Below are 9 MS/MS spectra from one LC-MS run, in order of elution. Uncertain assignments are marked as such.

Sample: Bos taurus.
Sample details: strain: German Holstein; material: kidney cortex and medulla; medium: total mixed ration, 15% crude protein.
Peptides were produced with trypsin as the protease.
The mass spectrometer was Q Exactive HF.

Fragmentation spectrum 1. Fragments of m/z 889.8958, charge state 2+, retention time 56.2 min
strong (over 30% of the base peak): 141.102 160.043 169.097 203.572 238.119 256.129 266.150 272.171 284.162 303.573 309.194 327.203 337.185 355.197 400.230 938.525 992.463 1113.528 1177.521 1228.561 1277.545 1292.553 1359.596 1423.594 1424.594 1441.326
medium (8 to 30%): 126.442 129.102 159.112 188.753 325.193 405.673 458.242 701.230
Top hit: APSVMN[Deamidated]GGAQM[Oxidation]WMQPR via the M+1 peak
Conf.: 0.85
Backbone bonds with an ion: 7 of 15
Protein: Na(+)/H(+) exchange regulatory cofactor NHE-RF3 (PDZK1, Q3T0X8)
Residues: 118-133
Peak identities:
* 141.102 = a2
* 169.097 = b2
* 238.119 = b3-H2O
* 256.129 = b3
* 266.150 = int PSV-H2O
* 272.171 = y2
* 284.162 = int PSV
* 327.203 = a4
* 337.185 = b4-H2O
* 355.197 = b4
* 400.230 = y3
* 1113.528 = y10-CH4SO
* 1177.521 = y10
* 1292.553 = y11
* 1359.596 = y12-CH4SO
* 1423.594 = y12
* 1424.594 = y12 13C

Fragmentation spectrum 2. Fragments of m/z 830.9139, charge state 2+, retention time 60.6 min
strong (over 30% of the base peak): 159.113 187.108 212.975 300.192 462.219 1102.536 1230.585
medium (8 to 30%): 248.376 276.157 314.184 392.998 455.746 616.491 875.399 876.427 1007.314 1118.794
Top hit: SVLMGANIANEVADEK
Conf.: 0.90
Backbone bonds with an ion: 6 of 15
Protein: Glycerol-3-phosphate dehydrogenase [NAD(+)], cytoplasmic (GPD1, Q5EA88)
Residues: 145-160
Peak identities:
* 159.113 = a2
* 187.108 = b2
* 276.157 = y2
* 300.192 = b3
* 462.219 = y4
* 1102.536 = y10
* 1230.585 = y12

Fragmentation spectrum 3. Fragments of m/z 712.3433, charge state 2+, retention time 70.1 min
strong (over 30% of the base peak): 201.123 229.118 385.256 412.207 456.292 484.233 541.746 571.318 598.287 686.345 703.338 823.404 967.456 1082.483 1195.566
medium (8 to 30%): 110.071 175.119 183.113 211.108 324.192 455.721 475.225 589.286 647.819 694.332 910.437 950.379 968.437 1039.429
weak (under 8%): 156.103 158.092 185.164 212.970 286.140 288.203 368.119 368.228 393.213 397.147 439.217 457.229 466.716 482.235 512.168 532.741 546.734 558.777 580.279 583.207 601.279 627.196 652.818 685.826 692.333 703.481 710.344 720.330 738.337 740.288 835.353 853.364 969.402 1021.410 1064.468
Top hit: EVLDGSHDDAPLR
Conf.: 0.99
Backbone bonds with an ion: 12 of 12
Protein: Cubilin (CUBN, F1MKV7)
Residues: 1678-1690
Peak identities:
* 110.071 = imm(H)
* 158.092 = y1-NH3
* 175.119 = y1
* 201.123 = a2
* 211.108 = b2-H2O
* 229.118 = b2
* 286.140 = int LDG
* 288.203 = y2
* 324.192 = b3-H2O
* 368.119 = int HDD
* 368.228 = y3-NH3
* 385.256 = y3
* 397.147 = int DGSH
* 412.207 = y7 2+
* 439.217 = b4-H2O
* 455.721 = y8 2+
* 456.292 = y4
* 457.229 = b4
* 475.225 = y9-H2O 2+
* 484.233 = y9 2+
* 532.741 = y10-H2O 2+
* 541.746 = y10 2+
* 571.318 = y5
* 589.286 = y11-H2O 2+
* 598.287 = y11 2+
* 601.279 = b6
* 647.819 = y12 2+
* 686.345 = y6
* 703.338 = precursor-H2O 2+
* 710.344 = a7
* 720.330 = b7-H2O
* 738.337 = b7
* 823.404 = y7
* 835.353 = b8-H2O
* 853.364 = b8
* 910.437 = y8
* 950.379 = b9-H2O
* 967.456 = y9
* 1021.410 = b10-H2O
* 1039.429 = b10
* 1064.468 = y10-H2O
* 1082.483 = y10
* 1195.566 = y11

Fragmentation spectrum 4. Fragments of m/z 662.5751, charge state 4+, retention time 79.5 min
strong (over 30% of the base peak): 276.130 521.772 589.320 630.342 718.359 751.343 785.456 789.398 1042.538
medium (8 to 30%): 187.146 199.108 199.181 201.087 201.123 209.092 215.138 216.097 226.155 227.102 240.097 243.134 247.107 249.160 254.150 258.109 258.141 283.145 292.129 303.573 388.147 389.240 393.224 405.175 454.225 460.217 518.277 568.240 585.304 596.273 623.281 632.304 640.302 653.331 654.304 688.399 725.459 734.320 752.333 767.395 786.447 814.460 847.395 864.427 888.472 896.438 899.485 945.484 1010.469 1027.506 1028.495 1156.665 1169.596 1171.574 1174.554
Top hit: ATPTFNYQLYFQEPGVAEAELEK via the M+2 peak
Conf.: 0.85
Backbone bonds with an ion: 10 of 22
Protein: Epoxide hydrolase 2 (EPHX2, F6QS88)
Residues: 403-425
Peak identities:
* 254.150 = int PGV
* 258.141 = y2-H2O
* 389.240 = y3
* 405.175 = int FQE
* 454.225 = int PGVAE
* 460.217 = int PTFN
* 518.277 = y4
* 521.772 = y10 2+
* 568.240 = int YFQE
* 589.320 = y5
* 623.281 = int PTFNY
* 632.304 = b6
* 718.359 = y6
* 751.343 = int PTFNYQ
* 789.398 = y7
* 888.472 = y8
* 945.484 = y9
* 1042.538 = y10
* 1171.574 = y11

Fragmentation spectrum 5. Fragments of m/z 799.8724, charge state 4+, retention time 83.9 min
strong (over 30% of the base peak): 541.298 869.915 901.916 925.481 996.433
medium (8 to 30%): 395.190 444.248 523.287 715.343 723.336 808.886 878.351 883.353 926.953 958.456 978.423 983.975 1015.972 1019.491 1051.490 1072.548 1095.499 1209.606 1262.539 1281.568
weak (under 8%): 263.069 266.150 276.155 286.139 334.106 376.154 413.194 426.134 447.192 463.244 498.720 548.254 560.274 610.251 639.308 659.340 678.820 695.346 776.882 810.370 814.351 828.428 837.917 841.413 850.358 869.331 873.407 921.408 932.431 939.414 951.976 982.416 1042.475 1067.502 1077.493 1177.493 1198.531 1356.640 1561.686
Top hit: ALIDM[Oxidation]YSEGVADLGEMIM[Dioxidation]HFPLC[Propionamide]PPAEK
Conf.: 0.50
Could also be: ALIDM[Oxidation]YSEGVADLGEM[Dioxidation]IMHFPLC[Propionamide]PPAEK (0.40)
The fragments leave the site open.
Protein: Glutathione S-transferase A1 (GSTA1, Q28035)
Residues: 90-117
Peak identities (top candidate):
* 263.069 = int DM[Oxidation]
* 266.150 = int PPA
* 276.155 = y2
* 286.139 = int EGV
* 376.154 = int IDM[Oxidation]
* 395.190 = int PPAE
* 426.134 = int DM[Oxidation]Y
* 444.248 = y4
* 463.244 = y8 2+
* 523.287 = y5-H2O
* 541.298 = y5
* 560.274 = b5
* 639.308 = y16 3+
* 659.340 = b6-CH4SO
* 695.346 = a6
* 715.343 = y6
* 723.336 = b6
* 808.886 = y13 2+
* 810.370 = b7
* 828.428 = y7
* 873.407 = y14 2+
* 901.916 = y15 2+
* 921.408 = b8-H2O
* 925.481 = y8
* 932.431 = b9-CH4SO
* 939.414 = b8
* 958.456 = y16 2+
* 978.423 = b9-H2O
* 996.433 = b9
* 1015.972 = y17 2+
* 1042.475 = y27 3+
* 1051.490 = y18 2+
* 1067.502 = a10
* 1072.548 = y9
* 1077.493 = b10-H2O
* 1095.499 = b10
* 1209.606 = y10
* 1281.568 = b12

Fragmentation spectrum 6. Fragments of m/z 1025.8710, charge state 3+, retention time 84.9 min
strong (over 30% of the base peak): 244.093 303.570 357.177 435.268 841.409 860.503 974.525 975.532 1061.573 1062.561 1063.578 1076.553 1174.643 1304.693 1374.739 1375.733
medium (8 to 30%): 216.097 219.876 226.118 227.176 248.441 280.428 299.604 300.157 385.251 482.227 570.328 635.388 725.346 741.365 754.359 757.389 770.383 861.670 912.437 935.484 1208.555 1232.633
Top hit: DQLLNWANTQGSIASVAELSNPQSIFLR via the M+3 peak
Conf.: 0.80
Could also be: DQLLNWANTQGSIASVAELSN[Deamidated]PQSIFLR via the M+2 peak (0.10)
A deamidated peptide is hard to tell from a heavier isotope of the unmodified one.
Protein: Endoglin (ENG, A0AAF6DM78)
Residues: 141-168
Peak identities (top candidate):
* 216.097 = a2
* 226.118 = int PQ
* 227.176 = int LL
* 244.093 = b2
* 300.157 = int VAE
* 357.177 = b3
* 435.268 = y3
* 635.388 = y5
* 770.383 = b6
* 860.503 = y7
* 1061.573 = y9
* 1374.739 = y12
* 1375.733 = y12 13C

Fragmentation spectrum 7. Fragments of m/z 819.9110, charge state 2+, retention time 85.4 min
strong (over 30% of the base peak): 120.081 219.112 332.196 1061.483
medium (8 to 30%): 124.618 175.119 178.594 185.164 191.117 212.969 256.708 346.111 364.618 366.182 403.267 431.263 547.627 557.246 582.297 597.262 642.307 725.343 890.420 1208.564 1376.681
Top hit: FALVFPLMYHTWN
Conf.: 0.90
Backbone bonds with an ion: 5 of 12
Peak identities:
* 120.081 = imm(F)
* 191.117 = a2
* 219.112 = b2
* 332.196 = b3
* 403.267 = a4
* 431.263 = b4
* 557.246 = y4
* 642.307 = int PLMYH
* 1061.483 = y8
* 1208.564 = y9

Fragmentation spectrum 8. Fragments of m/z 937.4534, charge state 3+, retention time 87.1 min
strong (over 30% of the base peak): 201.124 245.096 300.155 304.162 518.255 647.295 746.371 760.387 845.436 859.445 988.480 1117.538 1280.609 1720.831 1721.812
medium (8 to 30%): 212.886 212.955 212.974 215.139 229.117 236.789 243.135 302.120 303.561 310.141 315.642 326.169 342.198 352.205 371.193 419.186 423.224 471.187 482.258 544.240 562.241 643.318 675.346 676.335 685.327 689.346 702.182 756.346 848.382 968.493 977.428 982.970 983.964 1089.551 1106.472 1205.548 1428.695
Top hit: ADLFDLAVPM[Oxidation]PETLYEEVLEVDER via the M+1 peak
Conf.: 0.95
Backbone bonds with an ion: 15 of 23
Protein: 5-oxoprolinase (OPLAH, Q75WB5)
Residues: 116-139
Peak identities:
* 201.124 = int DL-CO
* 215.139 = int TL
* 229.117 = int DL
* 243.135 = int LE
* 245.096 = int PM[Oxidation]
* 300.155 = b3
* 304.162 = y2
* 315.642 = y5-NH3 2+
* 419.186 = y3
* 471.187 = int PM[Oxidation]PE
* 518.255 = y4
* 544.240 = b5-H2O
* 562.241 = b5
* 647.295 = y5
* 675.346 = b6
* 746.371 = b7
* 760.387 = y6
* 845.436 = b8
* 859.445 = y7
* 982.970 = y16 2+
* 988.480 = y8
* 1117.538 = y9
* 1280.609 = y10
* 1720.831 = y14

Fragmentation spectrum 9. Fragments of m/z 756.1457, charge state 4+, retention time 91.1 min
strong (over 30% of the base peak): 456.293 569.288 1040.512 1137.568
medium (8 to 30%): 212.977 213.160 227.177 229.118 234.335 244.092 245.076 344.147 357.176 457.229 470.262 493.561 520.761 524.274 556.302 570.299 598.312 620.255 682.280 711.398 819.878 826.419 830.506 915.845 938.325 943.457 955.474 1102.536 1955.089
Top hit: QDLIAGIDEFLDEVIVLPPGEWDPAIR via the M+1 peak
Conf.: 0.90
Backbone bonds with an ion: 12 of 26
Protein: Electrogenic sodium bicarbonate cotransporter 1 (SLC4A4, Q9GL77)
Residues: 364-390
Peak identities:
* 213.160 = int VI
* 227.177 = int LI
* 229.118 = int DL
* 244.092 = b2
* 245.076 = int DE
* 357.176 = b3
* 456.293 = y4
* 457.229 = int LDEV
* 470.262 = b4
* 520.761 = y9 2+
* 524.274 = b5-NH3
* 569.288 = y10 2+
* 598.312 = b6
* 682.280 = int PPGEWD
* 711.398 = b7
* 826.419 = b8
* 943.457 = y8
* 955.474 = b9
* 1040.512 = y9
* 1102.536 = b10
* 1137.568 = y10